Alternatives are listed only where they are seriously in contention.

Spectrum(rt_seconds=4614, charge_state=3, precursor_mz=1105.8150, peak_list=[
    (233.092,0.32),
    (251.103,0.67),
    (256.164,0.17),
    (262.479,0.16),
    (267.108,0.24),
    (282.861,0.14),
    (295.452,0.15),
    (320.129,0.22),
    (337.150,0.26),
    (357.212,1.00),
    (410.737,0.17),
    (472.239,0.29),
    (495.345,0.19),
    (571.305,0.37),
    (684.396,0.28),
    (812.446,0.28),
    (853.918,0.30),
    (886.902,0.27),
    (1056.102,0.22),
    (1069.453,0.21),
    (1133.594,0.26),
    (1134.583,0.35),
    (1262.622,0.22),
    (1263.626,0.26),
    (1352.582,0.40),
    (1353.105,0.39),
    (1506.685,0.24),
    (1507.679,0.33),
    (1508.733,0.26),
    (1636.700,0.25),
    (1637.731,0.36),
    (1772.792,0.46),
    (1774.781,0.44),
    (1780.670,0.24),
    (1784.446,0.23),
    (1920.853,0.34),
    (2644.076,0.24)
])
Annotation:
- y2+, 256.164
- y3+, 357.212
- y4+, 472.239
- y5+, 571.305
- y6+, 684.396
- y7+, 812.446
- y10+, 1133.594
- y11+, 1262.622
- y13+, 1506.685
- y15+, 1772.792
- y15++, 886.902
- b2+, 251.103
- b2-H2O+, 233.092
- b3-H2O+, 320.129
- internal-HE, 267.108
- y11+ M+1, 1263.626
- y13+ M+1, 1507.679
Proposed sequence: YSSQFGGGSQYAYFHEEDESSFQLVDTAR[Label:13C(6)15N(4)]
P(correct): 90%
Modifications: a heavy SILAC label on R29 | Molecular formula: C140[13C]6H201N33[15N]4O52 | Share of listed intensity explained: 53% | Cleavages seen: 11 of 28 | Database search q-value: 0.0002

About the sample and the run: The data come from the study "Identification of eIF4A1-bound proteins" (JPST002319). In terms of species, the sample is from Homo sapiens. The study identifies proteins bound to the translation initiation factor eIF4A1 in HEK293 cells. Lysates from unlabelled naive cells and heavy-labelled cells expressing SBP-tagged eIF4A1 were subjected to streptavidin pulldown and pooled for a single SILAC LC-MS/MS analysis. Sample conditions: strain: HEK293; material: cells; extract: streptavidin pulldown; silac mix: light naive cells vs heavy SBP-tagged eIF4A1-expressing cells. Enzymatic digestion was performed using trypsin. Instrument used: Q Exactive.